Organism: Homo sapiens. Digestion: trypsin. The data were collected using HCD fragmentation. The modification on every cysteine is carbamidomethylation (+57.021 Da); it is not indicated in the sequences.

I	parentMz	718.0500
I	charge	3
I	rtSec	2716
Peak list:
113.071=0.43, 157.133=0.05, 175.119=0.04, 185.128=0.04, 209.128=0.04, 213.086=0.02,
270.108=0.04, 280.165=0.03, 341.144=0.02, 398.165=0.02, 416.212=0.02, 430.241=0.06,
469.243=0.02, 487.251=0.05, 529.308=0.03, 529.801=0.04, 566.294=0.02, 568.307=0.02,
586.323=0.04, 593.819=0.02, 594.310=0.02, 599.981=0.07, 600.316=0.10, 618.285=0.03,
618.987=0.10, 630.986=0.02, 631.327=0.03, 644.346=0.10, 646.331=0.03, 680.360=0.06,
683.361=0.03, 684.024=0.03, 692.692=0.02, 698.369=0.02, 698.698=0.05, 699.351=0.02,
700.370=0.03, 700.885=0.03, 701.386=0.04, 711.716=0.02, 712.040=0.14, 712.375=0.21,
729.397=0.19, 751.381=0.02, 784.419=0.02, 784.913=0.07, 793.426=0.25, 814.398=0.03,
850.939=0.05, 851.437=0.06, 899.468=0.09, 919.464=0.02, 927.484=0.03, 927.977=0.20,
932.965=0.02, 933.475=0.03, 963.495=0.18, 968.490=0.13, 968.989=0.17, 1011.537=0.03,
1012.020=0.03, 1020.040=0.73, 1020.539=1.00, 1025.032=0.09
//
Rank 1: (+42.01)-ALAGPDQGITEILMNRPSAR
Probability correct: 0.90
Modifications: acetylation on the N-terminus; Chemical formula: C91H154N28O30S; Precursor mass error: +8.1 ppm; Matched intensity: 71%; Protein match: Enoyl-CoA hydratase domain-containing protein 2, mitochondrial (ECHDC2, Q86YB7); Residues: 34-53; Neutral mass: 2151.128 Da; Order taken from the database: E11-L13, M14-R16, P17-A19
Assigned peaks: [(157.133, "internal LA-CO"), (175.119, "y_1+"), (185.128, "internal LA"), (209.128, "b_2-H2O+"), (213.086, "internal PD"), (270.108, "internal GPD"), (280.165, "b_3-H2O+"), (341.144, "internal PDQ"), (398.165, "internal GPDQ"), (416.212, "y_7++"), (430.241, "y_4+"), (593.819, "y_10++"), (618.987, "y_17+++"), (644.346, "y_11++"), (680.360, "y_19+++"), (683.361, "y_6-NH3+"), (700.885, "y_12++"), (701.386, "y_12++ M+1"), (712.040, "precursor-H2O+++"), (712.375, "precursor-NH3+++"), (729.397, "y_13++"), (784.419, "y_14-H2O++"), (784.913, "y_14-NH3++"), (793.426, "y_14++"), (814.398, "y_7-NH3+"), (850.939, "y_15++"), (851.437, "y_15++ M+1"), (899.468, "y_16++"), (919.464, "y_17-NH3++"), (927.484, "y_8-NH3+"), (927.977, "y_17++"), (963.495, "y_18++"), (1020.040, "y_19++"), (1020.539, "y_19++ M+1")]